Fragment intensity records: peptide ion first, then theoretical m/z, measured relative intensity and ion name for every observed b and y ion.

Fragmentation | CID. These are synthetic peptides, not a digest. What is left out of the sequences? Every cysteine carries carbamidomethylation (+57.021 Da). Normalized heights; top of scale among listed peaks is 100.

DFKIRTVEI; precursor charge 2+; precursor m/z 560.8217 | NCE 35
  [261.145, 3] = y2
  [263.103, 3] = b2
  [309.184, 1] = y5^2
  [360.213, 1] = y3
  [381.219, 1] = b6^2
  [391.198, 3] = b3
  [429.774, 37] = y7^2
  [430.753, 13] = b7^2
  [461.261, 1] = y4
  [495.274, 31] = b8^2
  [503.308, 100] = y8^2
  [504.282, 68] = b4
  [617.362, 27] = y5
  [660.383, 4] = b5
  [730.446, 47] = y6
  [761.430, 2] = b6
  [858.541, 12] = y7
  [860.499, 17] = b7
  [989.541, 5] = b8
  [1005.609, 1] = y8

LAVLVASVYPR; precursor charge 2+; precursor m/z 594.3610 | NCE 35
  [175.119, 2] = y1
  [185.128, 3] = b2
  [272.172, 37] = y2
  [284.197, 16] = b3
  [396.224, 1] = y7^2
  [397.281, 19] = b4
  [435.235, 100] = y3
  [452.766, 3] = y8^2
  [496.349, 49] = b5
  [502.300, 16] = y9^2
  [534.303, 22] = y4
  [537.819, 1] = y10^2
  [567.386, 40] = b6
  [621.336, 56] = y5
  [654.419, 14] = b7
  [692.373, 75] = y6
  [753.487, 38] = b8
  [791.441, 38] = y7
  [904.525, 22] = y8
  [916.550, 27] = b9
  [1003.594, 7] = y9
  [1013.603, 2] = b10
  [1074.631, 1] = y10

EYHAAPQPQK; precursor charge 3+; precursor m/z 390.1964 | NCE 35
  [147.113, 3] = y1
  [186.616, 4] = y3^2
  [275.171, 3] = y2
  [286.627, 3] = b5^2
  [293.113, 1] = b2
  [299.171, 20] = y5^2
  [334.690, 26] = y6^2
  [372.224, 100] = y3
  [399.182, 4] = b7^2
  [438.738, 1] = y8^2
  [447.709, 1] = b8^2
  [500.283, 3] = y4
  [501.209, 2] = b4
  [572.246, 3] = b5
  [597.336, 4] = y5
  [668.373, 8] = y6
  [669.299, 3] = b6

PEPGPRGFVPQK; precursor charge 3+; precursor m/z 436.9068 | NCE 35
  [147.113, 1] = y1
  [227.103, 18] = b2
  [275.171, 1] = y2
  [317.669, 1] = b6^2
  [324.155, 1] = b3
  [372.224, 2] = y3
  [416.245, 1] = y7^2
  [464.772, 1] = y8^2
  [469.248, 3] = b9^2
  [471.293, 1] = y4
  [478.230, 1] = b5
  [493.283, 1] = y9^2
  [517.775, 1] = b10^2
  [541.809, 100] = y10^2
  [581.804, 3] = b11^2
  [606.330, 4] = y11^2
  [675.382, 1] = y6
  [838.421, 1] = b8
  [928.536, 1] = y8
  [937.489, 1] = b9

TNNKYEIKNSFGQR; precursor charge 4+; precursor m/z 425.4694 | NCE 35
  [152.092, 1] = y2^2
  [175.119, 5] = y1
  [180.603, 4] = y3^2
  [216.098, 7] = b2
  [254.137, 3] = y4^2
  [279.484, 3] = y7^3
  [297.653, 14] = y5^2
  [303.178, 9] = y2
  [311.153, 4] = b5^2
  [317.179, 2] = y8^3
  [330.141, 3] = b3
  [331.178, 2] = b8^3
  [354.675, 3] = y6^2
  [360.193, 82] = y9^3
  [360.199, 82] = y3
  [369.193, 3] = b9^3
  [375.674, 9] = b6^2
  [398.203, 6] = b10^3
  [414.547, 7] = y10^3
  [432.217, 43] = b7^2
  [447.226, 8] = b11^3
  [457.246, 9] = y11^3
  [458.236, 4] = b4
  [466.233, 7] = b12^3
  [475.264, 17] = y8^2
  [495.260, 100] = y12^3
  [507.267, 8] = y4
  [533.274, 67] = y13^3
  [539.786, 17] = y9^2
  [553.285, 3] = b9^2
  [594.299, 2] = y5
  [596.801, 12] = b10^2
  [621.299, 8] = b5
  [621.317, 8] = y10^2
  [670.336, 3] = b11^2
  [685.365, 1] = y11^2
  [698.846, 1] = b12^2
  [708.342, 3] = y6
  [742.386, 1] = y12^2
  [750.342, 2] = b6
  [836.437, 1] = y7
  [863.426, 1] = b7
  [991.521, 1] = b8

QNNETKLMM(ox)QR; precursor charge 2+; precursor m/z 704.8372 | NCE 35
  [243.109, 1] = b2
  [303.178, 9] = y2
  [347.672, 5] = y5^2
  [357.152, 15] = b3
  [358.172, 10] = b6^2
  [450.213, 47] = y3
  [462.244, 35] = y7^2
  [480.234, 9] = b8^2
  [553.752, 9] = b9^2
  [581.253, 100] = y4
  [583.786, 19] = y9^2
  [587.242, 24] = b5
  [694.337, 75] = y5
  [715.337, 10] = b6
  [822.432, 48] = y6
  [828.421, 22] = b7
  [923.480, 77] = y7
  [959.461, 16] = b8
  [1052.523, 19] = y8
  [1106.497, 4] = b9
  [1166.566, 17] = y9
  [1234.555, 11] = b10
  [1280.609, 2] = y10

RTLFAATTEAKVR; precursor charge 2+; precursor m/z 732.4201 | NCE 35
  [274.187, 21] = y2
  [330.695, 3] = b6^2
  [352.208, 3] = y6^2
  [371.240, 11] = b3
  [381.219, 1] = b7^2
  [402.282, 8] = y3
  [438.251, 7] = y8^2
  [473.319, 100] = y4
  [496.264, 25] = b9^2
  [518.309, 3] = b4
  [531.783, 5] = b10^2
  [547.304, 6] = y10^2
  [589.346, 11] = b5
  [595.830, 6] = b11^2
  [602.362, 10] = y5
  [645.364, 32] = b12^2
  [660.383, 18] = b6
  [703.410, 35] = y6
  [761.430, 5] = b7
  [804.457, 11] = y7
  [862.478, 6] = b8
  [875.495, 18] = y8
  [946.532, 19] = y9
  [991.521, 83] = b9
  [1062.558, 22] = b10
  [1093.600, 17] = y10
  [1190.653, 17] = b11
  [1206.684, 17] = y11
  [1289.721, 50] = b12
  [1307.732, 38] = y12

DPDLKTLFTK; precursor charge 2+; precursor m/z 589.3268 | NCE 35
  [213.087, 2] = b2
  [248.160, 1] = y2
  [285.150, 1] = b5^2
  [305.184, 1] = y5^2
  [328.114, 3] = b3
  [369.231, 1] = y6^2
  [392.216, 1] = b7^2
  [395.229, 1] = y3
  [425.773, 4] = y7^2
  [441.198, 1] = b4
  [465.750, 1] = b8^2
  [483.287, 6] = y8^2
  [508.313, 1] = y4
  [516.274, 1] = b9^2
  [531.813, 100] = y9^2
  [569.293, 1] = b5
  [609.361, 3] = y5
  [670.341, 1] = b6
  [737.456, 4] = y6
  [783.425, 1] = b7
  [850.540, 5] = y7
  [930.493, 1] = b8
  [965.567, 1] = y8
  [1031.541, 1] = b9
  [1062.619, 1] = y9

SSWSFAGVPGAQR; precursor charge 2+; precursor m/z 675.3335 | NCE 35
  [303.178, 1] = y2
  [314.182, 1] = y6^2
  [361.151, 1] = b3
  [374.215, 1] = y3
  [378.212, 1] = y8^2
  [431.236, 3] = y4
  [448.183, 2] = b4
  [451.746, 1] = y9^2
  [495.262, 1] = y10^2
  [528.289, 100] = y5
  [588.301, 9] = y11^2
  [595.251, 3] = b5
  [627.357, 7] = y6
  [666.288, 20] = b6
  [684.379, 28] = y7
  [723.310, 6] = b7
  [755.416, 19] = y8
  [822.378, 45] = b8
  [902.484, 7] = y9
  [919.431, 2] = b9
  [976.452, 1] = b10
  [989.516, 4] = y10
  [1047.489, 1] = b11
  [1175.548, 2] = b12
  [1175.596, 2] = y11

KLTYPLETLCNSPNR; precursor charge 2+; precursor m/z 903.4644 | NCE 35
  [289.162, 1] = y2
  [343.234, 1] = b3
  [386.215, 3] = y3
  [423.242, 1] = b7^2
  [473.247, 4] = y4
  [506.297, 11] = b4
  [530.308, 1] = b9^2
  [587.290, 4] = y5
  [602.293, 1] = y10^2
  [603.350, 1] = b5
  [610.323, 1] = b10^2
  [650.819, 16] = y11^2
  [667.345, 1] = b11^2
  [710.861, 1] = b12^2
  [716.434, 3] = b6
  [732.351, 9] = y12^2
  [747.320, 12] = y6
  [759.387, 1] = b13^2
  [782.875, 2] = y13^2
  [816.409, 1] = b14^2
  [839.417, 29] = y14^2
  [845.477, 5] = b7
  [860.404, 9] = y7
  [946.524, 2] = b8
  [961.452, 16] = y8
  [1059.609, 4] = b9
  [1090.495, 11] = y9
  [1203.579, 7] = y10
  [1219.639, 2] = b10
  [1300.631, 100] = y11
  [1333.682, 2] = b11
  [1420.714, 3] = b12
  [1463.695, 12] = y12
  [1517.767, 1] = b13
  [1564.742, 14] = y13
  [1631.810, 1] = b14
  [1677.827, 3] = y14

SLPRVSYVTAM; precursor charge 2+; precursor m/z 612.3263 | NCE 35
  [201.123, 5] = b2
  [221.095, 16] = y2
  [277.176, 1] = b5^2
  [298.176, 1] = b3
  [320.692, 1] = b6^2
  [322.143, 28] = y3
  [402.224, 2] = b7^2
  [421.212, 18] = y4
  [451.758, 3] = b8^2
  [454.277, 5] = b4
  [463.742, 3] = y8^2
  [502.282, 22] = b9^2
  [512.268, 100] = y9^2
  [537.801, 87] = b10^2
  [553.346, 30] = b5
  [584.275, 40] = y5
  [640.378, 21] = b6
  [671.307, 3] = y6
  [770.375, 2] = y7
  [803.441, 35] = b7
  [902.509, 96] = b8
  [926.476, 2] = y8
  [1003.557, 45] = b9
  [1023.529, 22] = y9
  [1074.594, 22] = b10